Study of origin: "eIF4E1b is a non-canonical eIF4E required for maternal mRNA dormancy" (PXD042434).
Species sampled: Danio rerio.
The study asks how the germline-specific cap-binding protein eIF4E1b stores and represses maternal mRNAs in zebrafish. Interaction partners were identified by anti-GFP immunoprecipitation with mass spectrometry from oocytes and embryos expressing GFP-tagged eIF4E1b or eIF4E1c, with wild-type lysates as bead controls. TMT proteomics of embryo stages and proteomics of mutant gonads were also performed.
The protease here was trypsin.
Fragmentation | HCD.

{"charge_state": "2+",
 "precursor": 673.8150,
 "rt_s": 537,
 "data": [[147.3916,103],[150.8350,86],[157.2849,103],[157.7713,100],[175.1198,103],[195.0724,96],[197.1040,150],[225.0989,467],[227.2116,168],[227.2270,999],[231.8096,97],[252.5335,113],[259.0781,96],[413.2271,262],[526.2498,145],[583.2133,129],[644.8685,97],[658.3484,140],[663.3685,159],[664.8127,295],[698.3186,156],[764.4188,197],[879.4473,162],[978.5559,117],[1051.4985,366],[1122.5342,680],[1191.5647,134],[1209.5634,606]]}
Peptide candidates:
1. HSAGDDTHIHTR (99%)
Molecular formula: C54H83N21O20; Theoretical neutral mass: 1345.6123 Da; Error: +2.3 ppm; Explained intensity: 61%; Protein's organism: Danio rerio
Peak identities: y1 at 175.1198; y3 at 413.2271; y5 at 663.3685; y6 at 764.4188; y7 at 879.4473; y9 at 1051.4985; y9++ at 526.2498; y10 at 1122.5342; y11 at 1209.5634; b2 at 225.0989; b6 at 583.2133; y11-H2O at 1191.5647; a2 at 197.1040; parent-H2O++ at 664.8127